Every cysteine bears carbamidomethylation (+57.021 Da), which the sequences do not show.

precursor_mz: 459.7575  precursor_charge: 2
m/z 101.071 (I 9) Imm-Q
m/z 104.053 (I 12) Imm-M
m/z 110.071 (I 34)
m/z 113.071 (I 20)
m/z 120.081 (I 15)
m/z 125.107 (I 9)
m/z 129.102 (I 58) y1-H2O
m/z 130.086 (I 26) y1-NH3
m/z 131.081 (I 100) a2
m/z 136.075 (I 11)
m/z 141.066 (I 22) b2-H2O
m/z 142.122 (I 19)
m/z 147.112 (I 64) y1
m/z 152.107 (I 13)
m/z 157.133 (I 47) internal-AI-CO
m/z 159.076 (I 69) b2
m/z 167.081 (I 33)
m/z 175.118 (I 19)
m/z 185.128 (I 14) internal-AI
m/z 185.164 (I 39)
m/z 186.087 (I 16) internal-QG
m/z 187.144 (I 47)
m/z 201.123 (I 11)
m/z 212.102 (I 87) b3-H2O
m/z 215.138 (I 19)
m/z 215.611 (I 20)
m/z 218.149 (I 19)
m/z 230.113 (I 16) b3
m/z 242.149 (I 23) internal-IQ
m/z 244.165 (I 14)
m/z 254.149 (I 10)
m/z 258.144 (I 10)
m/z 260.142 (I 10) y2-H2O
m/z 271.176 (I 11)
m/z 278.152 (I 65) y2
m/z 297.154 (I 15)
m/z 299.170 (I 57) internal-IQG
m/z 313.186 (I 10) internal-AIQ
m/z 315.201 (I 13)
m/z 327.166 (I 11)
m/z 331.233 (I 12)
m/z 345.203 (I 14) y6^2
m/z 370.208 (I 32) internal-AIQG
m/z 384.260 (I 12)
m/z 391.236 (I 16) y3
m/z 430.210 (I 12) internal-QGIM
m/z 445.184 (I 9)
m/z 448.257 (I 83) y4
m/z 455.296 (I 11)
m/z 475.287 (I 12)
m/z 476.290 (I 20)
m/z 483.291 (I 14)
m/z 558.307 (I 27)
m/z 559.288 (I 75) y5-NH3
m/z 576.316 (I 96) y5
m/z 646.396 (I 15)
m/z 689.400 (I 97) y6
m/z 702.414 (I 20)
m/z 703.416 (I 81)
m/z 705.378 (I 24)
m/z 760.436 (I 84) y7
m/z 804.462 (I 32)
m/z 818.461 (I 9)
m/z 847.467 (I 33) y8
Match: ASAIQGIMK, probability 0.99
Mods: none | Molecular formula: C39H71N11O12S | Precursor error: +0.0 ppm | Share of listed intensity explained: 64% | Neutral mass: 917.500 Da | Order not shown by the fragments: none

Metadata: Sample details: organism: microbial mat metagenome (Epsilon- and Gammaproteobacteria); material: filamentous microbial biofilm; setting: shallow-water marine gas vent, about 3 m depth; extract: total protein, Laemmli buffer and urea, in-gel trypsin digest; method: label-free nanoLC-MS/MS, C18, Q Exactive HF, data-dependent acquisition. The peptides result from digestion with trypsin.